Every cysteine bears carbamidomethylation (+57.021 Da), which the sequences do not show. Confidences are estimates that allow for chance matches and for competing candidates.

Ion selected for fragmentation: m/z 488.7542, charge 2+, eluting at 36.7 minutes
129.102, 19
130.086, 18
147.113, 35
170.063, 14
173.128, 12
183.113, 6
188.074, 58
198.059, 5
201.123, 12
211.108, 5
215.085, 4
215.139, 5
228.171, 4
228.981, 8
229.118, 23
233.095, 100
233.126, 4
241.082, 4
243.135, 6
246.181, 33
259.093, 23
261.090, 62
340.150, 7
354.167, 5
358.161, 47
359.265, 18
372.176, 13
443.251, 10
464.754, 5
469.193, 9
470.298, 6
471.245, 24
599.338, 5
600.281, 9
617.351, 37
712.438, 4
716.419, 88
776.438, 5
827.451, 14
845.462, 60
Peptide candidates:
* MEVEEIVK - 99%
Mods: none
Chemical formula: C42H73N9O15S
Error: -0.9 ppm
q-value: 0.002
Order taken from the database: none
Matched peaks:
  147.113 y1
  246.181 y2
  359.265 y3
  617.351 y5
  716.419 y6
  845.462 y7
  261.090 b2
  129.102 y1-H2O
  130.086 y1-NH3
  228.171 y2-H2O
  470.298 y4-H2O
  599.338 y5-H2O
  827.451 y7-H2O
  233.095 a2
  201.123 internal EV-CO
  211.108 internal EV-H2O
  215.139 internal EI-CO
  229.118 internal EV
  241.082 internal EE-H2O
  243.135 internal EI
  259.093 internal EE
  340.150 internal EVE-H2O
  354.167 internal EEI-H2O
  358.161 internal EVE
  372.176 internal EEI
  471.245 internal VEEI

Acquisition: Experimental condition: organism: Metallosphaera javensis; material: whole cells; treatment: none (host monoculture). Digestion protease: trypsin. The instrument was Orbitrap Exploris 480, and the fragmentation method was HCD.